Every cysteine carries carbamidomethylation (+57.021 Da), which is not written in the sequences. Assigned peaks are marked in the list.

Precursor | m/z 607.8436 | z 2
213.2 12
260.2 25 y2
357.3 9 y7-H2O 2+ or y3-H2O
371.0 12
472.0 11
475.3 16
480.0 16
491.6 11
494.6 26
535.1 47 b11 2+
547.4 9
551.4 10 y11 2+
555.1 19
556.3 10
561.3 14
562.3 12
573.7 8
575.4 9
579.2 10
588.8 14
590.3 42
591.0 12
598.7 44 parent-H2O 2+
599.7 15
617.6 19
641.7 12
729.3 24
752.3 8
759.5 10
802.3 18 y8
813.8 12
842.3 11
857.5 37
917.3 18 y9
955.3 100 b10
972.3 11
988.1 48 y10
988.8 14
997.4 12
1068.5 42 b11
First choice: ILADANGKGDIK 99%
Modifications: none
Formula: C52H91N15O18
Error: +4.9 ppm
Share of listed intensity explained: 44%
Backbone bonds with an ion: 6 of 11
Protein's organism: Trichococcus patagoniensis
Neutral mass: 1213.673 Da
Stretches of unproven order: A5-D10

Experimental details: The biological material was derived from Trichococcus patagoniensis. Sample details: strain: DSM 18806T; material: cells; treatment: growth at 30 °C; extract: French press lysate, in-gel tryptic digest; fraction: gel slice c. The proteins had been digested by trypsin. Fragmentation was carried out by CID, with LTQ Orbitrap as the instrument. MS2 resolution: low (0.5 m/z tolerance).